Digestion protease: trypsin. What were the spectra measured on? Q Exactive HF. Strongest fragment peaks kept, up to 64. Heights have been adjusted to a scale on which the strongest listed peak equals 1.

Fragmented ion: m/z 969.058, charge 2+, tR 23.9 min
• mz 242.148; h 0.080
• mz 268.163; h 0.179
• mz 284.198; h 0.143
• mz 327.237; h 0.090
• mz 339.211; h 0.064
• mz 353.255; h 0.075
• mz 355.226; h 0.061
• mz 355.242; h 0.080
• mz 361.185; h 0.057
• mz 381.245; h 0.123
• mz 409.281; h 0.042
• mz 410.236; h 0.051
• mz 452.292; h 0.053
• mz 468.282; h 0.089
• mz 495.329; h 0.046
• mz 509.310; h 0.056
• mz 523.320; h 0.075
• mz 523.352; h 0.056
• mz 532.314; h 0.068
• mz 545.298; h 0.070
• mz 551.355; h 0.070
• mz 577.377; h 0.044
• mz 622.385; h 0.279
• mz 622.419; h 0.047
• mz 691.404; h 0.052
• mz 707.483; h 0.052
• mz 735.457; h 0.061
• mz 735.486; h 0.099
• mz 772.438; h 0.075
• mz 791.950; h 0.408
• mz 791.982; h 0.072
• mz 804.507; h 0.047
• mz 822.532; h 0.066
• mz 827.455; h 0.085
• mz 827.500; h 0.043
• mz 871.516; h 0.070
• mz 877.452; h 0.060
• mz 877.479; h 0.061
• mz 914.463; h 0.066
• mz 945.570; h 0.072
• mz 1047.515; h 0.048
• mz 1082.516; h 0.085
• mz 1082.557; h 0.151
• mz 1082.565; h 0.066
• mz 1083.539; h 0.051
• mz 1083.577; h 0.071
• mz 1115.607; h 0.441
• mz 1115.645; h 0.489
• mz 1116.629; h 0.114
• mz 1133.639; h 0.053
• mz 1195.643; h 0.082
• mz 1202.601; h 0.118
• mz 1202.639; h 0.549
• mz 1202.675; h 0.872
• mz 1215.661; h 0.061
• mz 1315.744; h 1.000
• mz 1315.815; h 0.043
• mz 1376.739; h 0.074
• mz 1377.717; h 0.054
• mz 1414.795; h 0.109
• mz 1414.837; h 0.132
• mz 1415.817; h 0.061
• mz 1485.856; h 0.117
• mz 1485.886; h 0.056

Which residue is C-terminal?
Residue: arginine (R).

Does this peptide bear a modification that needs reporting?
No, none to report.

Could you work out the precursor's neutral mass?
The value is 1936.101 Da, the product of (m/z − 1.00728) and 2.

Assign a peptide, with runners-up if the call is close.
  IGLAPAVISPFVVQAIGER (0.99)

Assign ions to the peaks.
m/z 1315.744: y12
m/z 1202.639: y11
m/z 1115.607: y10
m/z 791.950: y15++
m/z 622.385: b7
m/z 284.198: b3
m/z 1485.856: y14
m/z 1414.795: y13
m/z 735.486: b8
m/z 468.282: internal-PAVIS
m/z 827.455: y16++
m/z 242.148: internal-GLA
m/z 772.438: y7
m/z 523.320: b6
m/z 871.516: y8
m/z 545.298: y5
m/z 361.185: y3
m/z 452.292: b5
m/z 707.483: a8
m/z 804.507: b9-H2O
m/z 495.329: a6

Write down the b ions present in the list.
b3, b5, b6, b7 and b8.

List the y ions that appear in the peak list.
y3, y5, y7, y8, y10, y11, y12, y13, y14, y15 and y16.

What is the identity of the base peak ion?
The peak at m/z 1315.744 belongs to y12, i.e. the last 12 residues (ISPFVVQAIGER), charge 1+.